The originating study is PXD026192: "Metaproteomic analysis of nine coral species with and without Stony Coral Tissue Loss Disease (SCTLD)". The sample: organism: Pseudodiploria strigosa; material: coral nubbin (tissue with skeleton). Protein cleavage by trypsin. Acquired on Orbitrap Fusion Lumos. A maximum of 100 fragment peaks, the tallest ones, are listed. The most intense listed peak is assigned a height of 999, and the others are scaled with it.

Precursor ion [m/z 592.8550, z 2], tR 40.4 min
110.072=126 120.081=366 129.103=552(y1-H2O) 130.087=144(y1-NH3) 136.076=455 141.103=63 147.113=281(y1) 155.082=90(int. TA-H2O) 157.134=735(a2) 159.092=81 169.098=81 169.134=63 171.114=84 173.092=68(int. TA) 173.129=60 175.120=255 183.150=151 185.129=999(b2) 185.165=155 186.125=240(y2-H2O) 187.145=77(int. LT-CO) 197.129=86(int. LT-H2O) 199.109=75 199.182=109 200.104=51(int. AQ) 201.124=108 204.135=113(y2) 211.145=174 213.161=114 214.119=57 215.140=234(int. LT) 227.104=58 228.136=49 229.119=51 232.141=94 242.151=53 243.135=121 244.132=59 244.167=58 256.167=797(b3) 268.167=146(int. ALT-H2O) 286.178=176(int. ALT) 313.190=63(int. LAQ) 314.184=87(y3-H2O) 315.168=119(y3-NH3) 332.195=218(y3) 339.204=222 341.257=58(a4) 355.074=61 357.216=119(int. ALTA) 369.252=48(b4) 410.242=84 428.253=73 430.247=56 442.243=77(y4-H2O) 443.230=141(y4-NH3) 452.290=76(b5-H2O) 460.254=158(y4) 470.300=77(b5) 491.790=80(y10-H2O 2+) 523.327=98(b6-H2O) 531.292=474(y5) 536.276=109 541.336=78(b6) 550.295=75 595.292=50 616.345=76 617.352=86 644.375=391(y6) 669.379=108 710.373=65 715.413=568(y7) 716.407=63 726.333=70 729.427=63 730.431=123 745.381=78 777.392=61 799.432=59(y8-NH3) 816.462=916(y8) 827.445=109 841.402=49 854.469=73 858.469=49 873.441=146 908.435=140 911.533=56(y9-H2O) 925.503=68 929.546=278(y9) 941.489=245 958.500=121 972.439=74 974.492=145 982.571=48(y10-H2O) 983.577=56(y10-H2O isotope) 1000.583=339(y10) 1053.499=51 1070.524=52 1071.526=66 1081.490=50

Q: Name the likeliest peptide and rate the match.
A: ALALTALAQQGK - 0.99

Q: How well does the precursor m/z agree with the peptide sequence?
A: The calculated m/z comes out at 592.8535, for an error of +2.5 ppm.